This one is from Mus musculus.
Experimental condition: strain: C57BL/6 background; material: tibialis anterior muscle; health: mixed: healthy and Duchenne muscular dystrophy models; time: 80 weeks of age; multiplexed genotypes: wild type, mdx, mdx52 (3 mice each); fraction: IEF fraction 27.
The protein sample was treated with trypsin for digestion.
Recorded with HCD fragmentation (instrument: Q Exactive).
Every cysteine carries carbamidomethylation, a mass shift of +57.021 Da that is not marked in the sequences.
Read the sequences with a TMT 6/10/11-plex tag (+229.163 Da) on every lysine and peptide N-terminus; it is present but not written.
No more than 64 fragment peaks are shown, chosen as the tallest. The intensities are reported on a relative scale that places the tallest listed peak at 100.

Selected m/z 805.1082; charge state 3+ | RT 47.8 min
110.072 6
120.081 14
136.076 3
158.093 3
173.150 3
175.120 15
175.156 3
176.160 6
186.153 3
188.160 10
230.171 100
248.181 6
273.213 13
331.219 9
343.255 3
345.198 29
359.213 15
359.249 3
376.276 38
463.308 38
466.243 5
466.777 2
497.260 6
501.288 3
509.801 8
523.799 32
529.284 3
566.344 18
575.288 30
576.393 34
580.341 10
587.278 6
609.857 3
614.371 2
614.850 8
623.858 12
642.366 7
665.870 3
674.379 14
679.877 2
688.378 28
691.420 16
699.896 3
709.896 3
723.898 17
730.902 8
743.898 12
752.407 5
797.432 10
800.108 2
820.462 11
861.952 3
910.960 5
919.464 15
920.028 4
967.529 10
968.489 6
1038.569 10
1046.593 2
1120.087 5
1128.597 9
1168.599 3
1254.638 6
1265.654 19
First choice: ETDKNISEAFEDLSK
Chance of being right: 99%
Mods: only the fixed ones | Intensity explained: 64% | Backbone bonds with an ion: 13 of 14 | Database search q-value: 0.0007 | Measured neutral mass: 2412.303 Da
Fragment annotation:
230.171	intact tag
376.276	y1
463.308	y2
576.393	y3
523.799	b5^2+
575.288	b3
688.378	b8^2+
723.898	b9^2+
691.420	y4
919.464	b12^2+
359.213	b1
120.081	Imm-F
623.858	b7^2+
820.462	y5
580.341	b6^2+
797.432	b10^2+
967.529	y6
1038.569	y7
331.219	a1
614.850	b7-H2O^2+
1254.638	y9
910.960	b12-NH3^2+
861.952	b11^2+
359.249	y1-NH3
466.777	b4^2+
1046.593	b5